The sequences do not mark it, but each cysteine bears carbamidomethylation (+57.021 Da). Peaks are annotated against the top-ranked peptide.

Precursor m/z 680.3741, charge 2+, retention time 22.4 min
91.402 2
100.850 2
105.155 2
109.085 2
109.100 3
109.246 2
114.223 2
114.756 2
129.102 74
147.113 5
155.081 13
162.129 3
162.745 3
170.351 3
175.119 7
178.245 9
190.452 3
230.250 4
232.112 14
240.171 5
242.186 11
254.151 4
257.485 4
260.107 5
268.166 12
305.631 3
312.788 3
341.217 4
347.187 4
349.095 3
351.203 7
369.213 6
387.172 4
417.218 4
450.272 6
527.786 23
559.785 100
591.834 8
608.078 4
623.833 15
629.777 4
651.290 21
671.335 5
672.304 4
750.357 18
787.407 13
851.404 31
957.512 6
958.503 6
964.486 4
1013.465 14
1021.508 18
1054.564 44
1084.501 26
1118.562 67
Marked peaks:
y1: 175.119
y4: 417.218
y6: 651.290
y7: 750.357
y8: 851.404
y9: 964.486
y10: 1021.508
y11: 1118.562
y11++: 559.785
y12++: 623.833
b2: 242.186
y8-CH4SO: 787.407
y10-CH4SO: 957.512
y11-CH4SO: 1054.564
y11-CH4SO++: 527.786
y12-CH4SO++: 591.834
internal PG: 155.081
internal PGI: 268.166
internal PGIT: 369.213
Match: IKPGITVSM(ox)GGQR (confident)
PTMs: oxidation on M9; Theoretical neutral mass: 1358.7340 Da; Intensity explained: 63%; Bond coverage: 9 of 12; Measured neutral mass: 1358.734 Da; Termini: one end was not made by the enzyme; Order not fixed by the main ion series: S8-M9, G10-Q12

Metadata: The sample was sourced from Prevotella intermedia ATCC 25611 = DSM 20706. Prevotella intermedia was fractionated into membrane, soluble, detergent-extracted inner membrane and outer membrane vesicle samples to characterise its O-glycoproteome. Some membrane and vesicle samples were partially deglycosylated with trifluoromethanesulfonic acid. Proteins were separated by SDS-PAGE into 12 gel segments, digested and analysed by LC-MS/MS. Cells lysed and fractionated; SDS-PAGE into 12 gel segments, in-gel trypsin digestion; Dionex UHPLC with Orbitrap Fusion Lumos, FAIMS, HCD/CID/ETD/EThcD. Protease: trypsin. Instrument = Orbitrap Fusion Lumos.